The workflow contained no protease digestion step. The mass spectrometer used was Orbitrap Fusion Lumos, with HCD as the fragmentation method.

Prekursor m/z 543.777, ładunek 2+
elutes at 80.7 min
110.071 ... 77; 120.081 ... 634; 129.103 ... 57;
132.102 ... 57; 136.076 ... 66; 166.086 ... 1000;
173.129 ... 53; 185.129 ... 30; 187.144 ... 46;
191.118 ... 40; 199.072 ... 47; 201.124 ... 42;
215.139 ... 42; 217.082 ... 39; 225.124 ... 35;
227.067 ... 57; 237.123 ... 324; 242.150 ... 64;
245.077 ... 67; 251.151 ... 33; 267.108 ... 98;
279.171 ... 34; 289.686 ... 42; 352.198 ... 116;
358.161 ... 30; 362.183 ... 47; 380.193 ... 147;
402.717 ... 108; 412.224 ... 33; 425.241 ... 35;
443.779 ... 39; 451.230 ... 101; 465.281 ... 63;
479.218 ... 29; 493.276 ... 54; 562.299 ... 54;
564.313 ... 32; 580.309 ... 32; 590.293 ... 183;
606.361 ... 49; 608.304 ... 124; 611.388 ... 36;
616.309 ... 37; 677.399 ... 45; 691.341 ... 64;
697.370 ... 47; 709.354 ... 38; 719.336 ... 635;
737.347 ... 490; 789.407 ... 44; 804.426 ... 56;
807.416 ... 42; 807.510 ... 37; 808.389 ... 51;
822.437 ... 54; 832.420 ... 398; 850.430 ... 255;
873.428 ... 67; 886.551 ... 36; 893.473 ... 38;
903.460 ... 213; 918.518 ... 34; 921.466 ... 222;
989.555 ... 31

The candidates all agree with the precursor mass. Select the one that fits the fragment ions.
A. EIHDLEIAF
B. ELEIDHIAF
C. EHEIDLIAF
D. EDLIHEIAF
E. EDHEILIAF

Answer: D
Matches among the b and y ions: 7 for A, 5 for B, 6 for C, 9 for D and 6 for E.

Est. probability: 99%
Assignments:
m/z 166.086: y1
m/z 719.336: b6-H2O
m/z 120.081: imm(F)
m/z 737.347: b6
m/z 832.420: b7-H2O
m/z 237.123: y2
m/z 850.430: b7
m/z 921.466: b8
m/z 903.460: b8-H2O
m/z 590.293: b5-H2O
m/z 380.193: internal-IHE
m/z 608.304: b5
m/z 451.230: internal-HEIA
m/z 267.108: internal-HE
m/z 110.071: imm(H)
m/z 245.077: b2
m/z 227.067: b2-H2O
m/z 493.276: internal-LIHE
m/z 822.437: a7
m/z 362.183: internal-IHE-H2O
m/z 217.082: a2
m/z 893.473: a8
m/z 709.354: a6
m/z 616.309: y5
m/z 251.151: internal-IH
m/z 580.309: a5
m/z 358.161: b3
m/z 185.129: internal-IA